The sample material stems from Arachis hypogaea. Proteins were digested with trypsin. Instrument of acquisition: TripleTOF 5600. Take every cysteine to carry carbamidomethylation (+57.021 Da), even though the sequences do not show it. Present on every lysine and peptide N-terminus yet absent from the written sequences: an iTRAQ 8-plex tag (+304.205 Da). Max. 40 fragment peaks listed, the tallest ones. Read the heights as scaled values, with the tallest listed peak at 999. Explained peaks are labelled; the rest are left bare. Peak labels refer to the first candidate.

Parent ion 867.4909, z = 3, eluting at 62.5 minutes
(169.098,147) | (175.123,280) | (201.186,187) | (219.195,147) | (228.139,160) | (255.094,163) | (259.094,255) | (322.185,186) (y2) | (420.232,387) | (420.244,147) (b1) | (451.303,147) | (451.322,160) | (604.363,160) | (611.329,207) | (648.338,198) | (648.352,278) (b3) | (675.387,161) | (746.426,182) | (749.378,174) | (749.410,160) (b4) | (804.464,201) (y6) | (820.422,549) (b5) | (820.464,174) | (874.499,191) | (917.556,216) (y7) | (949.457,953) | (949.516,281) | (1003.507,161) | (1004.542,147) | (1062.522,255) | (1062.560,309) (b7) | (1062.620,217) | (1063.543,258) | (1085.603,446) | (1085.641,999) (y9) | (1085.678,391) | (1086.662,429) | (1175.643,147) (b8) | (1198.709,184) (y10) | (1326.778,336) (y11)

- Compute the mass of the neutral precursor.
  (m/z − 1.00728) × 3 = 2599.451 Da.

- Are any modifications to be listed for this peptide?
  Nope.

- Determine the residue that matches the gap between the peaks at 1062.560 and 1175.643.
  The separation is 113.083, consistent with leucine or isoleucine (L/I) at residue mass 113.084.

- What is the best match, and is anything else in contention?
  DLDTAELLVQLPALQQLLFR
ID confidence: near certain, 99%

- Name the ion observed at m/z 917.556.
  Assignment for m/z 917.556: y7, i.e. the last 7 residues (LQQLLFR), charge 1+.

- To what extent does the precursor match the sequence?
  Calculation gives m/z 867.5037, hence an error of -14.7 ppm.